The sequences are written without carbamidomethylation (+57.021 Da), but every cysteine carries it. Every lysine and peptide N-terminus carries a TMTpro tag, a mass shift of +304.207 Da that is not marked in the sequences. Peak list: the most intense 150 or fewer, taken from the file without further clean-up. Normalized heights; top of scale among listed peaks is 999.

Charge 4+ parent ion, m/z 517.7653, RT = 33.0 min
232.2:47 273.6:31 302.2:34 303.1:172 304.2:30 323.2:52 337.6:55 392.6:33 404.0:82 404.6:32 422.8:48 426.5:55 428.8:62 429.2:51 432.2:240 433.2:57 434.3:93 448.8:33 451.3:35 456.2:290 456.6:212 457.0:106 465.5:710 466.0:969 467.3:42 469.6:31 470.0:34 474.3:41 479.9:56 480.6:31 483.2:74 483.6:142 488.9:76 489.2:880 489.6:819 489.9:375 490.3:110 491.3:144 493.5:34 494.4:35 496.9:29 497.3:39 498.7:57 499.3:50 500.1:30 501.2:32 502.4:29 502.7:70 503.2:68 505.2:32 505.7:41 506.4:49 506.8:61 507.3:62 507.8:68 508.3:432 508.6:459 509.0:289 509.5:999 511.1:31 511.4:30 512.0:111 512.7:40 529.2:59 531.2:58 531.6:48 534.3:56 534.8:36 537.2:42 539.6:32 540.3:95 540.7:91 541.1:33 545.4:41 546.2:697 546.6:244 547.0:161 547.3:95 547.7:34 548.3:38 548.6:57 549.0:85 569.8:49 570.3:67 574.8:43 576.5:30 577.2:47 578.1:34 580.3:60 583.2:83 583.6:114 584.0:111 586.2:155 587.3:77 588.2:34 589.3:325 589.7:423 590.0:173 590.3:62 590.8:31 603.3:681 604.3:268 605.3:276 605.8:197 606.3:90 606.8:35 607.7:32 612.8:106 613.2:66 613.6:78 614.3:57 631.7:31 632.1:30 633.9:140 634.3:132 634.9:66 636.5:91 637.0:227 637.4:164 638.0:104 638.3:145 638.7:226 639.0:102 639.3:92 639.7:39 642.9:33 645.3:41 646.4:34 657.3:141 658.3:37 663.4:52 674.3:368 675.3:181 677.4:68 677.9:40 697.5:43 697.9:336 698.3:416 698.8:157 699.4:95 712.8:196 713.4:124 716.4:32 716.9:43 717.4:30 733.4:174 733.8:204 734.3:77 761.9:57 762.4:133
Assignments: 232.2 -> y2 +GR, 303.1 -> y3 +A, 432.2 -> y4 +E, 546.2 -> y5 +N, 603.3 -> y6 +G, 674.3 -> y7 +A, 584.0 -> y12++, 637.4 -> b3 +FGQ, 605.3 -> b9++, 633.9 -> b10++ +G, 698.3 -> b11++ +Q, 733.4 -> b12++ +A, 489.2 -> b12+++, 508.6 -> b13+++ +G, 589.3 -> b15+++ +NE, 491.3 -> b2-H2O, 433.2 -> y4 M+1, 604.3 -> y6 M+1, 675.3 -> y7 M+1
Leading candidate: FGQGAHHAVGQAGNEAGR
Posterior probability: 99%
Modifications: only the fixed ones; Molecular formula: C81[13C]7H135N29[15N]2O27; Theoretical neutral mass: 2067.0319 Da; Explained intensity: 29%; Cleavages seen: 10 of 17; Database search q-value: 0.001; Protein: Suprabasin (SBSN, A0A5F8AFZ6); Position in protein: 195-212; Organism: Macaca mulatta; Neutral mass: 2067.032 Da

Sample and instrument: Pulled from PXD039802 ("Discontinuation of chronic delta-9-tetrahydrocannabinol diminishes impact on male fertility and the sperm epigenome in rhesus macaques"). Species of origin: Macaca mulatta. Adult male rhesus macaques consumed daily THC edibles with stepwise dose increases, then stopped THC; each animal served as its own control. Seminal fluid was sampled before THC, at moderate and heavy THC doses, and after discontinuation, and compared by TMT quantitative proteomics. Recorded for this sample: run type: fraction series; material: seminal fluid; mixed conditions: pre-THC, moderate THC, heavy THC and post-discontinuation samples plus pooled reference. Protein cleavage by trypsin. Note that the instrument was Orbitrap Fusion. Fragment masses are of low resolution, good to about 0.5 m/z.